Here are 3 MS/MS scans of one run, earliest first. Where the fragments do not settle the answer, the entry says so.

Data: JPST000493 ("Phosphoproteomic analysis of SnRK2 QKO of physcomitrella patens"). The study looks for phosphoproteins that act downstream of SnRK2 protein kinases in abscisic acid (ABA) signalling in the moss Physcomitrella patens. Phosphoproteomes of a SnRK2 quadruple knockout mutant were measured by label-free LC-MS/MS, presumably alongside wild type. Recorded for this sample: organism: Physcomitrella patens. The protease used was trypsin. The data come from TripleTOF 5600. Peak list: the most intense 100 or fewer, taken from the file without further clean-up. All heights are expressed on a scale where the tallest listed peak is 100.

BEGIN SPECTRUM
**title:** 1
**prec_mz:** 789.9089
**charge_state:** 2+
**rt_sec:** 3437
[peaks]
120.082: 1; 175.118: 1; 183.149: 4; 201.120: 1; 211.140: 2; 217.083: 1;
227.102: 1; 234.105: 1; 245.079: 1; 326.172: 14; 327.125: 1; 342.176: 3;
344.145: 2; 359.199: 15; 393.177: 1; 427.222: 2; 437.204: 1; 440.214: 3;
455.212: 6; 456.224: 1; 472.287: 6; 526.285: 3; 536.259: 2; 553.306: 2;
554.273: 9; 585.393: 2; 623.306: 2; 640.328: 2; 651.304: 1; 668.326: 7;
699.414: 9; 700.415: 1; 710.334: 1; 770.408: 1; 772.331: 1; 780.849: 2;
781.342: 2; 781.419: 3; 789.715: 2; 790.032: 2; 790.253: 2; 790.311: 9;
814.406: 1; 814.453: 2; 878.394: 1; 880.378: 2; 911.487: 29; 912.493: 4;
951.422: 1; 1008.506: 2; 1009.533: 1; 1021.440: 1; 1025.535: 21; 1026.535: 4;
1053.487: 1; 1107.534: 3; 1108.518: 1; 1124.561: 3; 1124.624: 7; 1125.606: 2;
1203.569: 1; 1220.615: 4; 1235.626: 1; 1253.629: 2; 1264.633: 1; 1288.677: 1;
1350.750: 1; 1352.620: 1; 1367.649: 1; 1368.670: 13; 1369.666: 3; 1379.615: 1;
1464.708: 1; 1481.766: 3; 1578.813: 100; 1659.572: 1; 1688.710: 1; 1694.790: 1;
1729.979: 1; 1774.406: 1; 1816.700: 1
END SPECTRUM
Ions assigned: no assignments
Peptide call: no confident match

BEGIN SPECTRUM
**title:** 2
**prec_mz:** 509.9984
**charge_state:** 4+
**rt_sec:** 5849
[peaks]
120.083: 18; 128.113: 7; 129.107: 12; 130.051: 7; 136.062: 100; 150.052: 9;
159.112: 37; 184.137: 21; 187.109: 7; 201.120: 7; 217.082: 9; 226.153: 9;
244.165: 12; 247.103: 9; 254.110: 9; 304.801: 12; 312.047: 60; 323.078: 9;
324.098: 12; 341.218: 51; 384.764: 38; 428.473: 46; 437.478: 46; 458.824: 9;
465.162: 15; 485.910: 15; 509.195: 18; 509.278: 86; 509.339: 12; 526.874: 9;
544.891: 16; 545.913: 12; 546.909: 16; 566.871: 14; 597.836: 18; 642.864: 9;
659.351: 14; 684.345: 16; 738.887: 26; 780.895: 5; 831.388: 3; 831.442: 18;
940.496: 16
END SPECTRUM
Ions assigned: no assignments
Peptide call: no reliable match

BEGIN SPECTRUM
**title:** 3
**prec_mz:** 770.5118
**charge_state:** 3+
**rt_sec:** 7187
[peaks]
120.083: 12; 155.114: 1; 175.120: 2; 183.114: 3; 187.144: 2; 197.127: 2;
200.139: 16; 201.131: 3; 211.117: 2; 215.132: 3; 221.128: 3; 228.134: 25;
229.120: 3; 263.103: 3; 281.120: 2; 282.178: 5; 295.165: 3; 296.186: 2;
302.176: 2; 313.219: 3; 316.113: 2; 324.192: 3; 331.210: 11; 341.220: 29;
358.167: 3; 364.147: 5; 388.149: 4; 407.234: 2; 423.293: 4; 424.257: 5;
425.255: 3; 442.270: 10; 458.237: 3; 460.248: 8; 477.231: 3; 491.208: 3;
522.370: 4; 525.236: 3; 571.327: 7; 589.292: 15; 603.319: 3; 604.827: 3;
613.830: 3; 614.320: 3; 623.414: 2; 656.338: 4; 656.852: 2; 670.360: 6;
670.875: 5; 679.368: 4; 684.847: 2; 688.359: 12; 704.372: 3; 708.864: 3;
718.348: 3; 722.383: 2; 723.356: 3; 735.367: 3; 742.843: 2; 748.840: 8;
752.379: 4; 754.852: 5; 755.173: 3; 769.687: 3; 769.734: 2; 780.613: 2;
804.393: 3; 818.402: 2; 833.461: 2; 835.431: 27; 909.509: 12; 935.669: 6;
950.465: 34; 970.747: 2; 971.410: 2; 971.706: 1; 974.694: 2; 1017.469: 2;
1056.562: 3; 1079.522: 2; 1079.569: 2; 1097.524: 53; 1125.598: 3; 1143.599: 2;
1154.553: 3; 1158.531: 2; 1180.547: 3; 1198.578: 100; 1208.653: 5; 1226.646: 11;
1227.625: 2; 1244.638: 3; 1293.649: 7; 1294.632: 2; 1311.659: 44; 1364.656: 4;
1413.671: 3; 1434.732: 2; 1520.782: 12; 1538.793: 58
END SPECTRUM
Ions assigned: no assignments
Peptide call: no reliable match